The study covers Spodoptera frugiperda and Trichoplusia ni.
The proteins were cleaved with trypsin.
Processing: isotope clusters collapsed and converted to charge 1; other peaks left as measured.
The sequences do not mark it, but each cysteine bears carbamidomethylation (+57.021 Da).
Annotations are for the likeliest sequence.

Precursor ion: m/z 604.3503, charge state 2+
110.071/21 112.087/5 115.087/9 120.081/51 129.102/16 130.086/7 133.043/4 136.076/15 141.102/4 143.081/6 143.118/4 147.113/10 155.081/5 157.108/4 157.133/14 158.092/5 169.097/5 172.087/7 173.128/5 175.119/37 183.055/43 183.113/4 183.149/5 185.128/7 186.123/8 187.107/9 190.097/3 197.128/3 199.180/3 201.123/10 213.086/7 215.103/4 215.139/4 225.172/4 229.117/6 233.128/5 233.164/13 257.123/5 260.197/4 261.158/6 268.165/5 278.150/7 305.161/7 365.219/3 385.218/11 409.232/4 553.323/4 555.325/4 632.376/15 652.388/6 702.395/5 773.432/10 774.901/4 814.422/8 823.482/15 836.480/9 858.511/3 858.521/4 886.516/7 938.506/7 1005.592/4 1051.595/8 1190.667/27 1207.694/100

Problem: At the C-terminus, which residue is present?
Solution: Arginine, R.

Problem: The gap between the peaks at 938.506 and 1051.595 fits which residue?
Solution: The gap equals 113.089 and corresponds to leucine or isoleucine (L/I), which has a residue mass of 113.084.

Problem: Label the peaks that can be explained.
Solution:
175.119: y1
823.482: y7
938.506: y8
1051.595: y9
385.218: b3
555.325: b5
702.395: b6
773.432: b7
886.516: b8
157.108: y1-H2O
158.092: y1-NH3
305.161: y2-NH3
858.521: a8
1207.694: precursor
112.087: Imm-R-NH3
120.081: Imm-F

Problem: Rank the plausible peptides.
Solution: RLDAVFALFR [very high, 99%]

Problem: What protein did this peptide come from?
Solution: 26S proteasome non-ATPase regulatory subunit 6 (SFRICE_003221, A0A2H1VLE5, Spodoptera frugiperda), residues 124 to 133 (shared; other genes: 2).

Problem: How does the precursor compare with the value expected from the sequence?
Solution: The m/z should be 604.3509 in theory, so the error is -1.1 ppm.